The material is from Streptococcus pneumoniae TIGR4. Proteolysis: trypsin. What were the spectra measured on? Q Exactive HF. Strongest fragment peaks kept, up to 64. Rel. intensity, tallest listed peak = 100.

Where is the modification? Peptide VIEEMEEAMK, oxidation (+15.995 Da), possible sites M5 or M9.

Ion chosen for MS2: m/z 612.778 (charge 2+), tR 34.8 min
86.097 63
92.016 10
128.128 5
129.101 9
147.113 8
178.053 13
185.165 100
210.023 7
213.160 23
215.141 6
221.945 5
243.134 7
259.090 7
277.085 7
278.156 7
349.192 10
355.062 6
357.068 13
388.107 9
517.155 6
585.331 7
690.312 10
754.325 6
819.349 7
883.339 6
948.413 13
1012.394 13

The peptide is VIEEM(+15.99)EEAMK; the site is M5. Compatible with y(2) at 278.156 and y(3) at 349.192: M5. Not compatible: M9.

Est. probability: 0.98
Marked peaks: 185.165 is a(2), 86.097 is L/I immonium, 213.160 is b(2), 1012.394 is y(8), 349.192 is y(3), 690.312 is y(6)-CH4SO, 129.101 is y(1)-H2O, 147.113 is y(1), 277.085 is int(EM(+15.99)), 278.156 is y(2), 243.134 is int(IE), 215.141 is int(IE-CO), 883.339 is y(7), 754.325 is y(6)